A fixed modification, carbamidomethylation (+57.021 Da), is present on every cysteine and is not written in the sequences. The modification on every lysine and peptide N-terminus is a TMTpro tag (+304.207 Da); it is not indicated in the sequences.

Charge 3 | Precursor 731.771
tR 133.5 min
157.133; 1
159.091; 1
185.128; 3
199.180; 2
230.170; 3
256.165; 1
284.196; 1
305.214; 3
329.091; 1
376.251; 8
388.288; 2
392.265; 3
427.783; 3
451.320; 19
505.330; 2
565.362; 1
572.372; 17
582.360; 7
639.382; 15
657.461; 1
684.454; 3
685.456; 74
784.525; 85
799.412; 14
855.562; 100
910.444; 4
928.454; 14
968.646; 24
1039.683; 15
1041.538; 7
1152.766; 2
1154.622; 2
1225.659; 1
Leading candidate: APVLVALALIECGMK, probability 99%
Matched intensity: 95%
Protein match: Protein tyrosine phosphatase type IVA 2 (Ptp4a2, O70274)
Protein's organism: Mus musculus
Measured neutral mass: 2192.291 Da
Residues the ladder does not order: P2-V3
Fragment annotation:
* 157.133 = internal AL-CO
* 185.128 = internal AL
* 256.165 = internal ALA
* 284.196 = internal LVA
* 305.214 = whole tag
* 376.251 = b1
* 451.320 = y1
* 572.372 = b3
* 582.360 = y2
* 639.382 = y3
* 657.461 = a4
* 685.456 = b4
* 784.525 = b5
* 799.412 = y4
* 855.562 = b6
* 910.444 = y5-H2O
* 928.454 = y5
* 968.646 = b7
* 1039.683 = b8
* 1041.538 = y6
* 1152.766 = b9
* 1154.622 = y7
* 1225.659 = y8

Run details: The sample analysed here came from Mus musculus. Proteolysis was carried out with trypsin. Instrument of acquisition: Orbitrap Fusion Lumos.